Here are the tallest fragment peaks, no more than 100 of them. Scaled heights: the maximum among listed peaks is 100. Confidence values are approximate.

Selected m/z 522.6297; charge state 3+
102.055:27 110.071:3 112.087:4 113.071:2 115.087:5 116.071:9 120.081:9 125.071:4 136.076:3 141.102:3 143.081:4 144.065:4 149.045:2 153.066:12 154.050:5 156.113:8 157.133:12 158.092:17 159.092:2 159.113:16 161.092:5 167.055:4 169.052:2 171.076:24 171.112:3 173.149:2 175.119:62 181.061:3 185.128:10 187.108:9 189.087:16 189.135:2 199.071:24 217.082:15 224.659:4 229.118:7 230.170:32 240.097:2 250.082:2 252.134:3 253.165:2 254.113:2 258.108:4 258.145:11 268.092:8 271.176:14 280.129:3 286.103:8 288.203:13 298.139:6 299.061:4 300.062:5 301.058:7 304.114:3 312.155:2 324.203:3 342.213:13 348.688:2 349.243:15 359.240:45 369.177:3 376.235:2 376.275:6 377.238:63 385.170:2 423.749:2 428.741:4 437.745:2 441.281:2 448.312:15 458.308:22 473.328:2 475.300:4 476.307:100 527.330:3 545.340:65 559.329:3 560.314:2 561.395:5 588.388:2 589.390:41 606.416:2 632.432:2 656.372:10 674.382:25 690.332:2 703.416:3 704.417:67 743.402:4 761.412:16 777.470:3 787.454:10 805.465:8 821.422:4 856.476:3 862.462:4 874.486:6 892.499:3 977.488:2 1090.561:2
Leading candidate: [+229.1629]-FVLDTSESVALR
Certainty: 99%
Modified residues: a TMT 6/10/11-plex tag on the N-terminus; Chemical formula: C67[13C]4H117N16[15N]O22; Precursor error: +0.6 ppm; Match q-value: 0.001; Protein match: Collagen alpha-1(VI) chain (COL6A1, P12109); Protein positions: 40-51; Measured neutral mass: 1564.867 Da; Residues whose order the peaks leave open: none
Ions assigned:
immonium E 102.055
immonium R-NH3 112.087
immonium F 120.081
internal AL-CO 157.133
y1-NH3 158.092
internal SV-CO 159.113
internal TS-CO 161.092
internal TS-H2O 171.076
internal VA 171.112
y1 175.119
internal AL 185.128
internal SV 187.108
internal TS 189.087
internal DT-H2O 199.071
internal DT 217.082
internal LD 229.118
whole tag 230.170
internal SVA 258.145
y2-NH3 271.176
internal DTS-H2O 286.103
y2 288.203
internal DTS 304.114
y3-NH3 342.213
a1 349.243
y3 359.240
b1 377.238
y4-NH3 441.281
a2 448.312
y4 458.308
b2 476.307
y5-H2O 527.330
y5 545.340
a3 561.395
b3 589.390
y6-H2O 656.372
y6 674.382
b4 704.417
y7-H2O 743.402
y7 761.412
a5 777.470
b5-H2O 787.454
b5 805.465
y8 862.462
b6-H2O 874.486
b6 892.499
y9 977.488

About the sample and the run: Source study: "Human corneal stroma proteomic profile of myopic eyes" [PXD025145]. The biological source of the sample is Homo sapiens. Sample conditions: run type: fraction series; material: corneal stroma tissue (surgical lenticule); clinical group: myopia; tmt channels: low myopia (3 pools) and high myopia (3 pools); fraction: fraction 8. Digestion enzyme: trypsin. Fragmentation: HCD; instrument: Q Exactive.